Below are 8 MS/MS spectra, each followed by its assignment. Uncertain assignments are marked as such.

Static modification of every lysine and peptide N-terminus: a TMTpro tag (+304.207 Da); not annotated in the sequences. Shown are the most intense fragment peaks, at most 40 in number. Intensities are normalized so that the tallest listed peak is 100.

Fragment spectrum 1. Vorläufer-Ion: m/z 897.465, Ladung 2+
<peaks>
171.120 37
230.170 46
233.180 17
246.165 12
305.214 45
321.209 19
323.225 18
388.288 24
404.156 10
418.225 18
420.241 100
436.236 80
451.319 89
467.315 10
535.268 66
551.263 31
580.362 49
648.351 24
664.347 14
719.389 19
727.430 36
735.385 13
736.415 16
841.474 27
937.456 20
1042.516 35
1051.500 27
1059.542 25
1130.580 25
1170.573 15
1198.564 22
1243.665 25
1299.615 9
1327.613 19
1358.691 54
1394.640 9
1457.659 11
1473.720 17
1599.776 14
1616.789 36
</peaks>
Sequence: no reliable match

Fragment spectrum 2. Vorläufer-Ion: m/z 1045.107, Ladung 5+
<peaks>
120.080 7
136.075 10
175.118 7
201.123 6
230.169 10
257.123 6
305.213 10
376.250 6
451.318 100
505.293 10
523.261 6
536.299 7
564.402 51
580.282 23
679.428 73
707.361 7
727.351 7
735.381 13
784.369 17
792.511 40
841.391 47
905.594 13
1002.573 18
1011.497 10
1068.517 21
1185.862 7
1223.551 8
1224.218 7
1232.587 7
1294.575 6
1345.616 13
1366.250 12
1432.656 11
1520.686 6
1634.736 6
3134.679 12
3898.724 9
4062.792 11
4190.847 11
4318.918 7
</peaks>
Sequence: no confident match

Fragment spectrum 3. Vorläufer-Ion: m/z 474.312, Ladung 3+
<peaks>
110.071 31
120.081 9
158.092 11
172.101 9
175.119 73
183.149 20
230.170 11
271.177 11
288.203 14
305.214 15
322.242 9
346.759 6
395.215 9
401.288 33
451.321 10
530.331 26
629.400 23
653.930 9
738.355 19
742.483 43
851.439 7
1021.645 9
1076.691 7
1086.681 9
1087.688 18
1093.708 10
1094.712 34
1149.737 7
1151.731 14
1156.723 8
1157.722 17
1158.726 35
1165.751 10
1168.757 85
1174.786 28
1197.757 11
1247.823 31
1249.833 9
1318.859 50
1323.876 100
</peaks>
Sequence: unassigned

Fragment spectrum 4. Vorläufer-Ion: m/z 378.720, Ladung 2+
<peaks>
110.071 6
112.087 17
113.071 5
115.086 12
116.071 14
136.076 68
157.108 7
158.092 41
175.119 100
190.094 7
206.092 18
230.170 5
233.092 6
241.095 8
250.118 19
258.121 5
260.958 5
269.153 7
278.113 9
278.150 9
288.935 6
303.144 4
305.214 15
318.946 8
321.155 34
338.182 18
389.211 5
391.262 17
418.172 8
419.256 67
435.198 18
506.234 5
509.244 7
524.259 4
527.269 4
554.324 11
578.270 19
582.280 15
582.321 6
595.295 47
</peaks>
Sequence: none found

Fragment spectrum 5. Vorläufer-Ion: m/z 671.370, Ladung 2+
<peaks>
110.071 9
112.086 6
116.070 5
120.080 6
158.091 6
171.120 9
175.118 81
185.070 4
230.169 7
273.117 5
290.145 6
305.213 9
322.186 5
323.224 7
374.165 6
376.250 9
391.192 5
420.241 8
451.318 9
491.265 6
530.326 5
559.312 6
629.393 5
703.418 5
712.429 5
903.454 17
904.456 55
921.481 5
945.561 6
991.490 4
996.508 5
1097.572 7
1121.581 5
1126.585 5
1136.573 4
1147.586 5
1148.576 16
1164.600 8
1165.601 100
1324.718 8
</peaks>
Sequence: no confident match

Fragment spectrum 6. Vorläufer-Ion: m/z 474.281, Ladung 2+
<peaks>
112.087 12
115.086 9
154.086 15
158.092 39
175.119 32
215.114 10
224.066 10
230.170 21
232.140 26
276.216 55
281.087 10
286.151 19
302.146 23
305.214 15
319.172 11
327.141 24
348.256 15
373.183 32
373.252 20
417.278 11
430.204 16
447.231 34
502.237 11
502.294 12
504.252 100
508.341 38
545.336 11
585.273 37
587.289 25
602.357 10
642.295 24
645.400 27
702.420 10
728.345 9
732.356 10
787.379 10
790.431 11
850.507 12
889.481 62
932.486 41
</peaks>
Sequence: no peptide assigned

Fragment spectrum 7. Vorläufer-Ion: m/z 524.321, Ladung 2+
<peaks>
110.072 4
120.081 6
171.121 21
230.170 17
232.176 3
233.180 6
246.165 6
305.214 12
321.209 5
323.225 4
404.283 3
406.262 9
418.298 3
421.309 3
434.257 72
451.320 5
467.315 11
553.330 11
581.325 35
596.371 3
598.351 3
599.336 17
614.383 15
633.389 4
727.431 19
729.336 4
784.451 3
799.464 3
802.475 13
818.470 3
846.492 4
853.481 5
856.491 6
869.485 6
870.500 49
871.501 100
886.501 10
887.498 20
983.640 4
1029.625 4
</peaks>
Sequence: VAGRGGAR - 0.25
Peak assignments:
ion	m/z
cleaved tag	305.214
b1	404.283
b6	802.475
b7-17	856.491

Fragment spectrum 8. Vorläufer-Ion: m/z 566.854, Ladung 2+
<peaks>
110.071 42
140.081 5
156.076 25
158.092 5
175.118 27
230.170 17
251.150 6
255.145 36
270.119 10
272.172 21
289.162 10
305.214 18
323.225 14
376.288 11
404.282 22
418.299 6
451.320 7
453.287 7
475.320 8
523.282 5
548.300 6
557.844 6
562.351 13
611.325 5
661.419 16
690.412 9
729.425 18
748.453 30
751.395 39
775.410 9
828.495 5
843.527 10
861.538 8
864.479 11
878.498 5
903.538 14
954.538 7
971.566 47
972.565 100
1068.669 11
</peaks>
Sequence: LSVGSIPR - 0.85
Cleavages seen: 5 of 7 | Order not shown by the fragments: S2-G4
Peak assignments:
ion	m/z
y1-17	158.092
y1	175.118
y2-17	255.145
y2	272.172
cleaved tag	305.214
b1	418.299
precursor-18(2+)	557.844
b4	661.419
b5	748.453
b6-18	843.527
b6	861.538

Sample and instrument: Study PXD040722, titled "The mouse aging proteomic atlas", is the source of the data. The sample comes from Mus musculus. Tissue pulverised in liquid nitrogen; whole-tissue lysate in Laemmli buffer or low-soluble fraction after SDS/water washes; S-Trap trypsin digestion, TMT16plex labelling, high-pH RP fractionation; nano-LC C18 on Orbitrap Fusion Lumos, positive DDA. The proteins had been digested by trypsin. Data were collected on Orbitrap Fusion Lumos.